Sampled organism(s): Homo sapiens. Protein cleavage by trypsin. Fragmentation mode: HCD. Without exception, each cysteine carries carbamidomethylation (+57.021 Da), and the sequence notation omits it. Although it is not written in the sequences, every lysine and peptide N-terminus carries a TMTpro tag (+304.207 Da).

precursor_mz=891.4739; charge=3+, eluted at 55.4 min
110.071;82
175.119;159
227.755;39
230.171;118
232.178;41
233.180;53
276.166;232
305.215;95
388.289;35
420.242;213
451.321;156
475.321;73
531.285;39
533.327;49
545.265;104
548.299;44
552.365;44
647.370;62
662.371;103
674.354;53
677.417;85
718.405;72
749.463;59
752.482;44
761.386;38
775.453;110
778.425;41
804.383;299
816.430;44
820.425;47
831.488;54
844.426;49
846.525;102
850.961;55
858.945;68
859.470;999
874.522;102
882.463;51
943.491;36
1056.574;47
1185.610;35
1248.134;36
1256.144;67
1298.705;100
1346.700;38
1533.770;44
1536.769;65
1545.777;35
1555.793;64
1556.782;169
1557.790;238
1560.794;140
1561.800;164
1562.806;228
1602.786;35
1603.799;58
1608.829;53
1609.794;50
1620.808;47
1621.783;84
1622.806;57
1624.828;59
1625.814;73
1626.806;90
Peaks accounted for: y1 +K at 451.321 | y2 +T at 552.365 | y4 +SI at 752.482 | b1 +D at 420.242 | b2 +Q at 548.299 | b3 +V at 647.370 | b4 +A at 718.405 | b5 +I at 831.488 | y12-NH3(2+) at 844.426 | H immonium at 110.071 | tag ion at 305.215
Assignment: DQVAIHEAMEQQTISITK + a sodium ion in place of a proton (+21.982 Da) (site open)
Conf.: toss-up, 40%
Other possibilities: none